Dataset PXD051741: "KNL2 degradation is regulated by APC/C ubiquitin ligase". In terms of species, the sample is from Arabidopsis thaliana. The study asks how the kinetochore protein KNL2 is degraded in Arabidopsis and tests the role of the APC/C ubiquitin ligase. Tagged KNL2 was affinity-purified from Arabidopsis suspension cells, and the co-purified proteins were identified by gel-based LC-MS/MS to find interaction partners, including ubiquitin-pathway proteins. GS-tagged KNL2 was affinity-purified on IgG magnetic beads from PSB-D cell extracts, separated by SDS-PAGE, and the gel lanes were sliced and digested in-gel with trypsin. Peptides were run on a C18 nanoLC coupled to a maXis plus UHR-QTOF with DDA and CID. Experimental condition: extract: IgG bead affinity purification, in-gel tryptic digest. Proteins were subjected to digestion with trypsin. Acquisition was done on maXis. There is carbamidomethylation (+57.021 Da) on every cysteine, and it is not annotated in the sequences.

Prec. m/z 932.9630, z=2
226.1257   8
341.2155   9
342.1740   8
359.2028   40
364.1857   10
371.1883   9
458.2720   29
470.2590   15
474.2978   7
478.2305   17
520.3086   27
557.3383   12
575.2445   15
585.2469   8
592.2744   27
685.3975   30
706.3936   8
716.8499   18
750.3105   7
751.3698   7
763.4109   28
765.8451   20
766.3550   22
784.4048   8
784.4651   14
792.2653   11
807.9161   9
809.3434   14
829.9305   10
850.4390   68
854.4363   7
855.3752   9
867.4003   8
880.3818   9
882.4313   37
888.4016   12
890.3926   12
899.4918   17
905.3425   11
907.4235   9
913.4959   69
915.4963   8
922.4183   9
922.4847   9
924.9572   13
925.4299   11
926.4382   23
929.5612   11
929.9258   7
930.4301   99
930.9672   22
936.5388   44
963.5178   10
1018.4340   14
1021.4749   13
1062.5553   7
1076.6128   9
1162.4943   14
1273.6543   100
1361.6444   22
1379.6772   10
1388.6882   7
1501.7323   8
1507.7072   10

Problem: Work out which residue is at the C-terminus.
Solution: Residue: arginine (R).

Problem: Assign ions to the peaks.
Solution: 359.20 (y3 +SPR); 458.27 (y4 +V); 557.34 (y5 +V); 685.40 (y6 +Q); 784.47 (y7 +V); 899.49 (y8 +D); 1062.56 (y9 +Y); 1273.65 (y11 +PN); 1501.73 (y13 +NN); 751.37 (y13++); 807.92 (y14++ +L); 364.19 (b3 +SYL); 478.23 (b4 +N); 592.27 (b5 +N); 342.17 (y3-NH3); 575.24 (b5-NH3)

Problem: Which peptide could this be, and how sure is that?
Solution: SYLNNPNYDVQVVSPR
Match confidence: very high
Lower-ranked matches: none in contention